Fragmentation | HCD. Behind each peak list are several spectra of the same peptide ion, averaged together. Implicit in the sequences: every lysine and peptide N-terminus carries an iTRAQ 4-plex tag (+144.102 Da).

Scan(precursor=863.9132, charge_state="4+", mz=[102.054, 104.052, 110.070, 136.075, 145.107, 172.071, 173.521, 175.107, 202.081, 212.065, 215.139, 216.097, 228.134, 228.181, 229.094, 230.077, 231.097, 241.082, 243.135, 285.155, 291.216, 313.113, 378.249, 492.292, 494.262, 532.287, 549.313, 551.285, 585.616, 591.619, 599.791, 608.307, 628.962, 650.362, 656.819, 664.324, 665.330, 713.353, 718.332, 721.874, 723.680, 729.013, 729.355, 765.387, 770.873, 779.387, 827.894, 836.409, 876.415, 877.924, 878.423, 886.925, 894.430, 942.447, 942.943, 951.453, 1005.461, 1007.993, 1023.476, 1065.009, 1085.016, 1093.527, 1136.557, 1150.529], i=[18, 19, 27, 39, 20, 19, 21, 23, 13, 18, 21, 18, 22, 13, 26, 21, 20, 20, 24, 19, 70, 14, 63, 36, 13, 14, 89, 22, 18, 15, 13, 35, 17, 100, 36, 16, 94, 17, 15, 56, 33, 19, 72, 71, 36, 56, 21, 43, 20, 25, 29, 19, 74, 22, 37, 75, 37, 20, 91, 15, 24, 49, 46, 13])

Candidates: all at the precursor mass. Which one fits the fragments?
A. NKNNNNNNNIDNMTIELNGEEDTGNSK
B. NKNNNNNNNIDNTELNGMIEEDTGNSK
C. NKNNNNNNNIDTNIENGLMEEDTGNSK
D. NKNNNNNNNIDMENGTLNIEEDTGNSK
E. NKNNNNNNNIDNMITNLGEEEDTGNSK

Answer: B
Count of matched b and y ions: 15 for A, 21 for B, 18 for C, 15 for D and 15 for E.

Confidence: firm, 99%
What each peak is:
y(1) +K: 291.216
y(2) +S: 378.249
y(3) +N: 492.292
y(4) +G: 549.313
y(5) +T: 650.362
y(6) +D: 765.387
y(7) +E: 894.430
y(8) +E: 1023.476
y(9) +I: 1136.557
b(6)^2+: 494.262
b(7)^2+ +N: 551.285
b(8)^2+ +N: 608.307
b(9)^2+ +N: 665.330
b(10)^2+ +I: 721.874
b(11)^2+ +D: 779.387
b(12)^2+ +N: 836.409
b(13)^2+ +T: 886.925
b(14)^2+ +E: 951.453
b(15)^2+ +L: 1007.993
b(16)^2+ +N: 1065.009
b(17)^2+ +G: 1093.527
y(4)-NH3: 532.287
y(7)-H2O: 876.415
y(8)-H2O: 1005.461
b(8)-NH3^2+: 599.791
b(9)-NH3^2+: 656.819
b(10)-NH3^2+: 713.353
b(11)-NH3^2+: 770.873
b(12)-NH3^2+: 827.894
b(13)-H2O^2+: 877.924
b(13)-NH3^2+: 878.423
b(14)-H2O^2+: 942.447
b(14)-NH3^2+: 942.943
b(17)-NH3^2+: 1085.016
b(18)-NH3^2+: 1150.529
internal NG: 172.071
internal NS: 202.081
internal EL-CO: 215.139
internal NT: 216.097
internal NI: 228.134
internal NN: 229.094
internal DN: 230.077
internal TE: 231.097
internal EL: 243.135
internal LNG: 285.155
Imm-E: 102.054
Imm-M: 104.052
cleaved tag: 145.107